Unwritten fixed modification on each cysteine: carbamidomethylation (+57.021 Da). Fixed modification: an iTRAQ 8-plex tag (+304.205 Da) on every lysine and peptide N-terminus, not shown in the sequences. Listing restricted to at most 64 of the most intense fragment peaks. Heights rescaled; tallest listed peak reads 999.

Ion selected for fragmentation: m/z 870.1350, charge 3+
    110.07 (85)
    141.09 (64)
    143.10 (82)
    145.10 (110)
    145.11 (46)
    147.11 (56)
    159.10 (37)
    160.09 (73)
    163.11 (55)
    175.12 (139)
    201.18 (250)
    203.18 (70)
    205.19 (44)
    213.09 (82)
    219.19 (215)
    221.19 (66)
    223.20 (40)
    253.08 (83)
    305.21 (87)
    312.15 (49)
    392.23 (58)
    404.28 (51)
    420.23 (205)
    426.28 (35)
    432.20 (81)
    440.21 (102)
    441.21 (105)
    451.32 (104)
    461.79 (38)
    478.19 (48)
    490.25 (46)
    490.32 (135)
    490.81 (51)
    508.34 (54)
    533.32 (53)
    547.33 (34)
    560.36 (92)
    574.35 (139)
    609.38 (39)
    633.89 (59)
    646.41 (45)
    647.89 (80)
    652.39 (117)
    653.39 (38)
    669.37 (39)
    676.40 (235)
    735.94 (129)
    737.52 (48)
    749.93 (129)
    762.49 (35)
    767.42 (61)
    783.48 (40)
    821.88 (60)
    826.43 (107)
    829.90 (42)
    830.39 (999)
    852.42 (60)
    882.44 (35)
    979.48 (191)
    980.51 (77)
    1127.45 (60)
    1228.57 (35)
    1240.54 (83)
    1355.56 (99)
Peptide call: KNAGPAFGFMPDDGSGK
Posterior probability: 99%
Not ruled out: none close
Elemental formula: C95[13C]21H182N29[15N]3O33S; Precursor mass error: -2.0 ppm; Backbone bonds with an ion: 14 of 16; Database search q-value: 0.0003; From protein: Gelsolin (C7M84_011321, A0A3R7MUZ7); Residues: 383-399; Measured neutral mass: 2607.383 Da
What each peak is:
    110.07 (85) <?>
    141.09 (64) <?>
    143.10 (82) <?>
    145.10 (110) <?>
    145.11 (46) <?>
    147.11 (56) <?>
    159.10 (37) <?>
    160.09 (73) <?>
    163.11 (55) <?>
    175.12 (139) <?>
    201.18 (250) <?>
    203.18 (70) <?>
    205.19 (44) <?>
    213.09 (82) <?>
    219.19 (215) <?>
    221.19 (66) <?>
    223.20 (40) <?>
    253.08 (83) <?>
    305.21 (87) <?>
    312.15 (49) <?>
    392.23 (58) <?>
    404.28 (51) <?>
    420.23 (205) <?>
    426.28 (35) <b2²⁺>
    432.20 (81) <?>
    440.21 (102) <?>
    441.21 (105) <?>
    451.32 (104) <y1>
    461.79 (38) <b3²⁺>
    478.19 (48) <?>
    490.25 (46) <y7²⁺>
    490.32 (135) <b4²⁺>
    490.81 (51) <?>
    508.34 (54) <y2>
    533.32 (53) <?>
    547.33 (34) <?>
    560.36 (92) <?>
    574.35 (139) <b6²⁺>
    609.38 (39) <?>
    633.89 (59) <?>
    646.41 (45) <?>
    647.89 (80) <b7²⁺>
    652.39 (117) <y4>
    653.39 (38) <?>
    669.37 (39) <?>
    676.40 (235) <b8²⁺>
    735.94 (129) <?>
    737.52 (48) <b1>
    749.93 (129) <b9²⁺>
    762.49 (35) <?>
    767.42 (61) <y5>
    783.48 (40) <?>
    821.88 (60) <?>
    826.43 (107) <?>
    829.90 (42) <?>
    830.39 (999) <?>
    852.42 (60) <?>
    882.44 (35) <y6>
    979.48 (191) <y7>
    980.51 (77) <?>
    1127.45 (60) <?>
    1228.57 (35) <?>
    1240.54 (83) <?>
    1355.56 (99) <?>

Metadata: Source organism: Penaeus vannamei. Experimental condition: material: hepatopancreas; treatment: white spot syndrome virus infection; time: 12 h post infection. enzyme=trypsin. The experiment used Q Exactive HF as its mass spectrometer.